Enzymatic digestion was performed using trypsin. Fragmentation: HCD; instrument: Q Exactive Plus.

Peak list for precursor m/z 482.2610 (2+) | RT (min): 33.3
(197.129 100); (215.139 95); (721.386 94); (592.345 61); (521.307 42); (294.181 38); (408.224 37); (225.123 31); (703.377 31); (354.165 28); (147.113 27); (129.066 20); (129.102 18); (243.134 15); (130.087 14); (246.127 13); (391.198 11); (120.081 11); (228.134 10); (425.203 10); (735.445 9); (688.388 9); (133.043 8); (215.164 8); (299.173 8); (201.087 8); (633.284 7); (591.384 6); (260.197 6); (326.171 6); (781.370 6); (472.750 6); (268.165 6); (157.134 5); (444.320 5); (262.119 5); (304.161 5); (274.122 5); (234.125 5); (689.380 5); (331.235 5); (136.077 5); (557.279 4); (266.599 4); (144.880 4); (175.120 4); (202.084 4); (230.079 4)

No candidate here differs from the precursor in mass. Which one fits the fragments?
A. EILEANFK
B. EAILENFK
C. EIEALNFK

The peptide is EIEALNFK (C).

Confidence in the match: 99%
Interpreted peaks: 147.113 = y1; 294.181 = y2; 408.224 = y3; 521.307 = y4; 592.345 = y5; 721.386 = y6; 243.134 = b2; 129.102 = y1-H2O; 130.087 = y1-NH3; 391.198 = y3-NH3; 703.377 = y6-H2O; 225.123 = b2-H2O; 354.165 = b3-H2O; 425.203 = b4-H2O; 215.139 = a2; 201.087 = int EA; 228.134 = int LN; 234.125 = int NF-CO; 262.119 = int NF; 299.173 = int ALN; 120.081 = imm. F